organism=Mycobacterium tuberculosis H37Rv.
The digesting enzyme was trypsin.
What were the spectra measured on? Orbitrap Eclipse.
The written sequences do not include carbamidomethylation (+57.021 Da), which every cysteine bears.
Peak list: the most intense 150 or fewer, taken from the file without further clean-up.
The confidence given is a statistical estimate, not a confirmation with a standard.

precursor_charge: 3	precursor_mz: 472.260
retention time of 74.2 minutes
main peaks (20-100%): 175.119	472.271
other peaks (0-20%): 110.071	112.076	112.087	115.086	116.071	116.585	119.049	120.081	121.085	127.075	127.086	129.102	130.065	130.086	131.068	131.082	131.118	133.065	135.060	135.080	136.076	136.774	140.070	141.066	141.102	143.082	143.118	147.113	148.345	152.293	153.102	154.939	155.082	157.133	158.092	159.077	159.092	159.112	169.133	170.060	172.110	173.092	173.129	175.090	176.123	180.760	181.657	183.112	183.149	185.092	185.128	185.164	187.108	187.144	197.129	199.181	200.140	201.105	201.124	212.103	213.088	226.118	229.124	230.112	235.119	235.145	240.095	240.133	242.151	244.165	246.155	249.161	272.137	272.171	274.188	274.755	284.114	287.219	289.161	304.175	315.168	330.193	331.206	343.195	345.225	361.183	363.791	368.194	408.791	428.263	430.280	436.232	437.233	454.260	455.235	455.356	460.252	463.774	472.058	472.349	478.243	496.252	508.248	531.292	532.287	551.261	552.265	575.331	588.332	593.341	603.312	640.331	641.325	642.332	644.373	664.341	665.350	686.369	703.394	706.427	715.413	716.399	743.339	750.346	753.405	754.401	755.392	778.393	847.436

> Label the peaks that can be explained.
y1: 175.119
y2: 246.155
y3: 345.225
y4: 460.252
y5: 531.292
y6: 644.373
y7: 715.413
b2: 159.077
y1-NH3: 158.092
b2-H2O: 141.066
b3-H2O: 240.133
a2: 131.082
imm R-NH3: 112.087
y1 M+1: 176.123

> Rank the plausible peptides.
ASVVNTQALADVAR 99%
Likely also present: GAPHMAANLDFNR, charge 3, m/z 471.89; its peaks: b3 226.118, y2 289.161, y3 436.232, y4 551.261, y5 664.341